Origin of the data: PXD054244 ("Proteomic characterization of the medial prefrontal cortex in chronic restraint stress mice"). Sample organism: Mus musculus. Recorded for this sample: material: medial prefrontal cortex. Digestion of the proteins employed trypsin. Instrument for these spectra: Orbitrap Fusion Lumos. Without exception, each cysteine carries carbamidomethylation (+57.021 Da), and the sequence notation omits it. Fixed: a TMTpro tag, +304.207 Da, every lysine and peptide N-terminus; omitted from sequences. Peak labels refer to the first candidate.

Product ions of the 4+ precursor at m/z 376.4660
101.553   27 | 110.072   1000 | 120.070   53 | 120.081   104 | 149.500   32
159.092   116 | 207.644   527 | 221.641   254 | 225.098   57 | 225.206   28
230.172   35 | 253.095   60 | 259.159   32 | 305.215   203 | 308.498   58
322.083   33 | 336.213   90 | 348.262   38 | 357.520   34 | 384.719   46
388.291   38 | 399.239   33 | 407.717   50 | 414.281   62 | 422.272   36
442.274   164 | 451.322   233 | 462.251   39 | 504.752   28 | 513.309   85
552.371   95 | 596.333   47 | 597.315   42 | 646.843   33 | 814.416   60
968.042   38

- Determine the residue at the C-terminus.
  The residue is lysine (K).

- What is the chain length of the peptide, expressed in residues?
  7 amino acid residues.

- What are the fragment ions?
  451.322 y1 | 552.371 y2 | 442.274 b1 | 221.641 b1++ | 513.309 b2 | 814.416 b4 | 407.717 b4++ | 336.213 y3-H2O++ | 414.281 a1 | 225.098 internal-DH-CO | 253.095 internal-DH | 110.072 H immonium | 159.092 W immonium | 305.215 whole tag

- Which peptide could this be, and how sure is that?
  HAWDHTK
Estimated confidence: 0.99
Other candidates: none

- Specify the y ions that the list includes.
  y1 and y2.